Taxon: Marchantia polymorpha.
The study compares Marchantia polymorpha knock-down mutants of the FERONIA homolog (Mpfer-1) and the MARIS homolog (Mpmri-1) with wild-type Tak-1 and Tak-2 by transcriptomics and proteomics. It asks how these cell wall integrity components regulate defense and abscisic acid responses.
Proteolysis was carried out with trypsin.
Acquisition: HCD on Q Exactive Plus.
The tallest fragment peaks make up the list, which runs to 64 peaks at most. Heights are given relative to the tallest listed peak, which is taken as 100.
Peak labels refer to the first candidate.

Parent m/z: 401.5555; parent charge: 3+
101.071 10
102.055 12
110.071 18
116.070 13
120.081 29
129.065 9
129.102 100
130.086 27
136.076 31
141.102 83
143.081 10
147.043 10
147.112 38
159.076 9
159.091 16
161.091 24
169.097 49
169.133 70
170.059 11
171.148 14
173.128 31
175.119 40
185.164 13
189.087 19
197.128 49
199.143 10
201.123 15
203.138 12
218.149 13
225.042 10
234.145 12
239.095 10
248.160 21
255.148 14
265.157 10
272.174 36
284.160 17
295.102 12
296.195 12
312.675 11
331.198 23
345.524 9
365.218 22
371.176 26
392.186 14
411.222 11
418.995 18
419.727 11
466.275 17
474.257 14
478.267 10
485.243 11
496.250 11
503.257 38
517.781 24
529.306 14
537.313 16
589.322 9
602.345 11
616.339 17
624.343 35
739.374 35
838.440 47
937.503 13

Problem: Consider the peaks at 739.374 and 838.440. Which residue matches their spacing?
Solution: The step is 99.066; valine (V) has residue mass 99.068 and matches it.

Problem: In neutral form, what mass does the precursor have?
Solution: 1201.645 Da, i.e. (m/z − 1.00728) × 3.

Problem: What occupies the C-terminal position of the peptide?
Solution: K, lysine.

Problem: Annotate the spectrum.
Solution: [(147.112, "y1"), (466.275, "y3"), (537.313, "y4"), (624.343, "y5"), (312.675, "y5(2+)"), (739.374, "y6"), (838.440, "y7"), (419.727, "y7(2+)"), (937.503, "y8"), (517.781, "y9(2+)"), (345.524, "y9(3+)"), (169.097, "b2"), (365.218, "b4"), (129.102, "y1-H2O"), (130.086, "y1-NH3"), (141.102, "a2"), (296.195, "PVV internal"), (411.222, "PVVD internal"), (136.076, "Imm-Y")]

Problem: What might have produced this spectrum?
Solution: PAPVVDSAYRK
Estimated probability: 99%